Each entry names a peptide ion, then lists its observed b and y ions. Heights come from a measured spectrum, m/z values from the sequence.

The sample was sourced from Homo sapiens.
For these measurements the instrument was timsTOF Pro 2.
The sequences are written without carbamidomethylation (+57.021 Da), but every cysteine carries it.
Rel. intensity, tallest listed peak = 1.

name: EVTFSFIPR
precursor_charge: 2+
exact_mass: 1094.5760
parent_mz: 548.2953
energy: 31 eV
peaks:
  - [330.166, 0.63, "b3"]
  - [385.256, 0.70, "y3"]
  - [532.324, 0.62, "y4"]
  - [619.356, 1.00, "y5"]
  - [766.425, 0.89, "y6"]
  - [867.472, 0.57, "y7"]
  - [966.541, 0.41, "y8"]

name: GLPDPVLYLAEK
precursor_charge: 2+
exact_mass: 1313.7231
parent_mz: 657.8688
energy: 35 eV
peaks:
  - [347.193, 0.48, "y3"]
  - [460.277, 0.48, "y4"]
  - [623.340, 0.58, "y5"]
  - [736.424, 0.09, "y6"]
  - [855.461, 0.43, "b8"]
  - [932.545, 1.00, "y8"]
  - [968.545, 0.28, "b9"]
  - [1047.572, 0.31, "y9"]
  - [1144.625, 0.24, "y10"]

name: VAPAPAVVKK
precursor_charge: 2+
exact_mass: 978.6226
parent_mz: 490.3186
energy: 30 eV
peaks:
  - [268.166, 0.41, "b3"]
  - [339.203, 0.21, "b4"]
  - [436.255, 0.24, "b5"]
  - [473.345, 0.22, "y4"]
  - [544.382, 0.14, "y5"]
  - [606.361, 0.33, "b7"]
  - [641.434, 1.00, "y6"]
  - [705.429, 0.43, "b8"]
  - [712.472, 0.32, "y7"]
  - [809.524, 0.66, "y8"]
  - [880.561, 0.16, "y9"]

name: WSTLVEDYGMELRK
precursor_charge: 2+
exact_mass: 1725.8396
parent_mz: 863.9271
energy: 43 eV
peaks:
  - [274.119, 0.94, "b2"]
  - [375.166, 1.00, "b3"]
  - [488.250, 0.37, "b4"]
  - [545.341, 0.44, "y4"]
  - [676.381, 0.55, "y5"]
  - [733.403, 0.29, "y6"]
  - [831.388, 0.33, "b7"]
  - [896.466, 0.31, "y7"]
  - [1011.493, 0.72, "y8"]
  - [1140.535, 0.44, "y9"]
  - [1239.604, 0.41, "y10"]

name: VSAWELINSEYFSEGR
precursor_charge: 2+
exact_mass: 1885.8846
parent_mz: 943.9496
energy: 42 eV
peaks:
  - [444.224, 0.73, "b4"]
  - [448.215, 1.00, "y4"]
  - [573.267, 0.60, "b5"]
  - [595.283, 0.29, "y5"]
  - [686.351, 0.40, "b6"]
  - [758.347, 0.68, "y6"]
  - [799.435, 0.75, "b7"]
  - [887.389, 0.42, "y7"]
  - [913.478, 0.35, "b8"]
  - [974.421, 0.43, "y8"]
  - [1000.510, 0.56, "b9"]
  - [1088.464, 0.95, "y9"]
  - [1129.552, 0.44, "b10"]
  - [1201.548, 0.39, "y10"]
  - [1292.616, 0.50, "b11"]
  - [1314.632, 0.58, "y11"]
  - [1443.675, 0.48, "y12"]

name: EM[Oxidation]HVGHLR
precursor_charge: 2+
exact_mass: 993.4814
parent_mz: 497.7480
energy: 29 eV
peaks:
  - [414.144, 0.22, "b3"]
  - [425.262, 0.41, "y3"]
  - [482.283, 1.00, "y4"]
  - [581.352, 0.55, "y5"]
  - [718.411, 0.55, "y6"]
  - [865.446, 0.28, "y7"]

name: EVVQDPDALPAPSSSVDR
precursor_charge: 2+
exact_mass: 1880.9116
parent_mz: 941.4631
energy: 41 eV
peaks:
  - [456.245, 0.51, "b4"]
  - [571.272, 1.00, "b5"]
  - [747.363, 0.80, "y7"]
  - [854.389, 0.14, "b8"]
  - [915.453, 0.54, "y9"]
  - [967.473, 0.29, "b9"]
  - [1135.563, 0.75, "b11"]
  - [1311.654, 0.50, "y13"]

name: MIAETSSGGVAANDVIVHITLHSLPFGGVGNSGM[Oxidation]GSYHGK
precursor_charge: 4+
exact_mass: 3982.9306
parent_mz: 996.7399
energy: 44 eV
peaks:
  - [245.132, 0.40, "b2"]
  - [445.212, 0.42, "b4"]
  - [546.259, 0.35, "b5"]
  - [633.291, 0.44, "b6"]
  - [834.366, 0.30, "b9"]
  - [840.894, 0.44, "y17^2+"]
  - [933.435, 0.28, "b10"]
  - [933.475, 0.25, "b19^2+"]
  - [1004.472, 0.24, "b11"]
  - [1110.463, 0.32, "y11"]
  - [1116.547, 1.00, "y22^2+"]
  - [1209.128, 0.34, "b24^2+"]
  - [1234.611, 0.46, "y24^2+"]

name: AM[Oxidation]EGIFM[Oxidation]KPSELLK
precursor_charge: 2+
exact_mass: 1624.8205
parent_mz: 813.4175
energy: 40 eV
peaks:
  - [518.228, 0.67, "b5"]
  - [812.332, 0.57, "b7"]
  - [814.503, 0.09, "y7"]
  - [961.539, 0.84, "y8"]
  - [1253.554, 0.68, "b11"]
  - [1479.722, 1.00, "b13"]